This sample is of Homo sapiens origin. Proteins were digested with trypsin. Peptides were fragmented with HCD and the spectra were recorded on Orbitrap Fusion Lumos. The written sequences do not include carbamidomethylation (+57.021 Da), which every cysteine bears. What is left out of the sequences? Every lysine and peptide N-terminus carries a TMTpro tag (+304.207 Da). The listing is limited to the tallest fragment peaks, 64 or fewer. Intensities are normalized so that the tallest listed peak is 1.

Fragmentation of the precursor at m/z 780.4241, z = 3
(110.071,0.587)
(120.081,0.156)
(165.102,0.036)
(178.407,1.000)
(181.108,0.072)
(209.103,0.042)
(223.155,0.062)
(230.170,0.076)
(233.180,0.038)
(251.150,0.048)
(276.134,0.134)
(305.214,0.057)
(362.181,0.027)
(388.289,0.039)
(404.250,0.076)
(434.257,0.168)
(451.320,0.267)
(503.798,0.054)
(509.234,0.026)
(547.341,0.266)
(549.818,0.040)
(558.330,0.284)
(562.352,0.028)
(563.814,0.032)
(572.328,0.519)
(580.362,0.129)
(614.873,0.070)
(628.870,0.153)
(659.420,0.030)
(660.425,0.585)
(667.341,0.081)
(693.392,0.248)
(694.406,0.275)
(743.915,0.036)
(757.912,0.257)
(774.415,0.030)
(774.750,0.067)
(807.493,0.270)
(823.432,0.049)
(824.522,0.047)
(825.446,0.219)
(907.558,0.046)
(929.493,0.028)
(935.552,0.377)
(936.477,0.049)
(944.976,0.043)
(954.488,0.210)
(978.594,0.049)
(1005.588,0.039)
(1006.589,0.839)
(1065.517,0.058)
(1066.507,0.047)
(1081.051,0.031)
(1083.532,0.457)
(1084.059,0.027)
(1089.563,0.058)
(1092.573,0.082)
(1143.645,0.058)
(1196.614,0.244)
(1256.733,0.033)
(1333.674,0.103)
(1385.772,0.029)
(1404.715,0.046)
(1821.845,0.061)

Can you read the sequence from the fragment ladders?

The precursor at m/z 780.4241 with charge 3+ has a neutral mass of 2338.250 Da.

y ions, from the C-terminus, starting at water plus a proton (19.018):
y1 451.320: +432.302 = K(+304.21)
y2 580.362: +129.042 = E
y3 694.406: +114.044 = N
y4 825.446: +131.040 = M
y5 954.488: +129.042 = E
y6 1083.532: +129.044 = E
y7 1196.614: +113.082 = L/I
y8 1333.674: +137.060 = H
y9 1404.715: +71.041 = A
Final y -> MH+: 934.54 = an open gap

b ions read from the N-terminal end; the starting point is a proton (1.007):
b1 434.257: +433.250 = E with the terminal +304.21
b2 547.341: +113.084 = L/I
b3 660.425: +113.084 = L/I
b4 807.493: +147.068 = F
b5 935.552: +128.059 = Q
b6 1006.589: +71.037 = A
b7 1143.645: +137.056 = H
b8 1256.733: +113.088 = L/I
b9 1385.772: +129.039 = E

Peptide: EIIFQAHIEEMNEK | calculated mass: 2338.249 Da. The ladders do not distinguish L from I.

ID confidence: 0.99
Fragment matches: {"110.071": "immonium H", "120.081": "immonium F", "181.108": "int AH-28", "209.103": "int AH", "223.155": "int HI-28", "251.150": "int HI", "276.134": "int FQ", "305.214": "tag ion", "434.257": "b(1)", "451.320": "y(1)", "509.234": "int HIEE", "547.341": "b(2)", "562.352": "y(2)-18", "563.814": "b(7)-17^2", "572.328": "b(7)^2", "580.362": "y(2)", "628.870": "b(8)^2", "660.425": "b(3)", "667.341": "y(8)^2", "693.392": "b(9)^2", "694.406": "y(3)", "757.912": "b(10)^2", "774.415": "precursor-18^3", "774.750": "precursor-17^3", "807.493": "b(4)", "823.432": "b(11)^2", "825.446": "y(4)", "907.558": "a(5)", "935.552": "b(5)", "936.477": "y(5)-18", "944.976": "b(13)^2", "954.488": "y(5)", "978.594": "a(6)", "1006.589": "b(6)", "1065.517": "y(6)-18", "1066.507": "y(6)-17", "1083.532": "y(6)", "1143.645": "b(7)", "1196.614": "y(7)", "1256.733": "b(8)", "1333.674": "y(8)", "1385.772": "b(9)", "1404.715": "y(9)"}